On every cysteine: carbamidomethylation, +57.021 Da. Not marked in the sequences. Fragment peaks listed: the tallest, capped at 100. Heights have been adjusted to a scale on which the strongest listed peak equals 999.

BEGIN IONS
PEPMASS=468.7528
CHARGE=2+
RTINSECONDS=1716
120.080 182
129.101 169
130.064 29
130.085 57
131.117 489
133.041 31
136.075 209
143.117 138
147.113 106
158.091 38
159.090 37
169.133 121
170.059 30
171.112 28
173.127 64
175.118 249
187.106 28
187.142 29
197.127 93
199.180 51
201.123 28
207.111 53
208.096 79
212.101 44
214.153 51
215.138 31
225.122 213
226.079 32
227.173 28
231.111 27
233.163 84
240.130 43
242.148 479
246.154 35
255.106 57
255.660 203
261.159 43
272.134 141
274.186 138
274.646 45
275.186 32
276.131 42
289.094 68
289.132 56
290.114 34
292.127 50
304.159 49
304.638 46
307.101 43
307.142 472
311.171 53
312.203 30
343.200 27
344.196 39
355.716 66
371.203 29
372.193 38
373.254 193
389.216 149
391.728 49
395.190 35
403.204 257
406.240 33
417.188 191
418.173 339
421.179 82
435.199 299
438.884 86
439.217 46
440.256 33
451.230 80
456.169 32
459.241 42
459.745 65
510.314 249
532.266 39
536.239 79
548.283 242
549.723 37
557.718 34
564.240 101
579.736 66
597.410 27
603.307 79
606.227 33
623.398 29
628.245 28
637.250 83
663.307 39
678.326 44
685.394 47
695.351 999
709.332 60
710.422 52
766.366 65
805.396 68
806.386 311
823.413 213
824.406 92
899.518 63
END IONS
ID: IQFIQCK (99%)
Chemical formula: C42H69N11O11S | Monoisotopic mass: 935.4899 Da | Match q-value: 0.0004 | Source protein: Protein PAT1 homolog 1 (patr-1, Q20374) | Observed mass: 935.491 Da | Order not fixed by the main ion series: none
Labelled peaks: Imm-F 120.08 | y(1)-H2O 129.10 | y(1)-NH3 130.09 | Imm-C(cam) 133.04 | y(1) 147.11 | a(2) 214.15 | b(2)-NH3 225.12 | int FI-CO 233.16 | b(2) 242.15 | int FI 261.16 | y(4)^2 274.65 | int QF 276.13 | int QC 289.09 | y(2)-H2O 289.13 | y(2)-NH3 290.11 | y(2) 307.14 | b(3)-H2O 371.20 | b(3)-NH3 372.19 | b(3) 389.22 | y(3)-H2O 417.19 | y(3)-NH3 418.17 | y(3) 435.20 | precursor-H2O^2 459.75 | y(4) 548.28 | y(5)-NH3 678.33 | y(5) 695.35 | y(6)-NH3 806.39 | y(6) 823.41

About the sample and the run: The sample originates from Caenorhabditis elegans. Sample details: material: embryos; treatment: heat stress (26 °C); extract: GFP-Trap immunoprecipitation. Protease used: trypsin. Tandem mass spectra were obtained on Orbitrap Exploris 480 by means of HCD fragmentation.